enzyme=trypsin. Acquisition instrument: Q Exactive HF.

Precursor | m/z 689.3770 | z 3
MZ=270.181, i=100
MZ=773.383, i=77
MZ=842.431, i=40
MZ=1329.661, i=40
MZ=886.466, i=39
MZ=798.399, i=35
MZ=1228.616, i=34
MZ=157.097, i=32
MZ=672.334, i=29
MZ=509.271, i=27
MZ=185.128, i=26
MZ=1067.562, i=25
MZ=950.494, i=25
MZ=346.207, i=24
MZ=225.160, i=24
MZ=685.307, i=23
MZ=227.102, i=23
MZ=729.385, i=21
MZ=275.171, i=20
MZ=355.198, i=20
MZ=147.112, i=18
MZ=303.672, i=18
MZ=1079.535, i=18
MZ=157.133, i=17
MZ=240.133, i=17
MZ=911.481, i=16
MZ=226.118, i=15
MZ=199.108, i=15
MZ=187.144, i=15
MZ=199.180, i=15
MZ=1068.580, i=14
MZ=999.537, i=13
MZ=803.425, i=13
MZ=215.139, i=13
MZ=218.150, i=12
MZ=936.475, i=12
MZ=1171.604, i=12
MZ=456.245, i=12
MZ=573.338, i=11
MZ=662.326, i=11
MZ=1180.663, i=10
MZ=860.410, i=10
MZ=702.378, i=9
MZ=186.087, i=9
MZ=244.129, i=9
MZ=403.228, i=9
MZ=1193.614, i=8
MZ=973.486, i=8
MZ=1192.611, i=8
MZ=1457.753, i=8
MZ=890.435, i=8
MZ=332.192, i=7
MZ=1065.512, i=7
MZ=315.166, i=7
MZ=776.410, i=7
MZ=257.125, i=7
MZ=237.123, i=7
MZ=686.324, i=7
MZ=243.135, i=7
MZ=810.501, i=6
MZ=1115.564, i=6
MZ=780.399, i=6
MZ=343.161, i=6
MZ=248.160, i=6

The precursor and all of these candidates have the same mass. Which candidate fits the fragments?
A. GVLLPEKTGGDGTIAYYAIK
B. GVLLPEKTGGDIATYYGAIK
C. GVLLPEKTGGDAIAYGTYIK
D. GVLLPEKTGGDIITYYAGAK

The answer is D. The counts of b and y ions that match are 11 for A, 13 for B, 11 for C and 18 for D.

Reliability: near certain
Fragment assignments:
147.112 → y1
218.150 → y2
275.171 → y3
346.207 → y4
509.271 → y5
672.334 → y6
773.383 → y7
886.466 → y8
1171.604 → y11
1228.616 → y12
1329.661 → y13
1457.753 → y14
729.385 → y14²⁺
842.431 → y16²⁺
157.097 → b2
270.181 → b3
1067.562 → b11
1180.663 → b12
187.144 → int(IT-CO)
199.108 → int(PE-CO)
215.139 → int(IT)
227.102 → int(PE)
343.161 → int(GGDI)
355.198 → int(PEK)
456.245 → int(PEKT)
Likely interfering peptide: IALEFDNLNVTK, 2+, precursor 688.87. Ions: b2 185.128, y2 248.160, y7 803.425, y8 950.494, y9 1079.535, y10 1192.611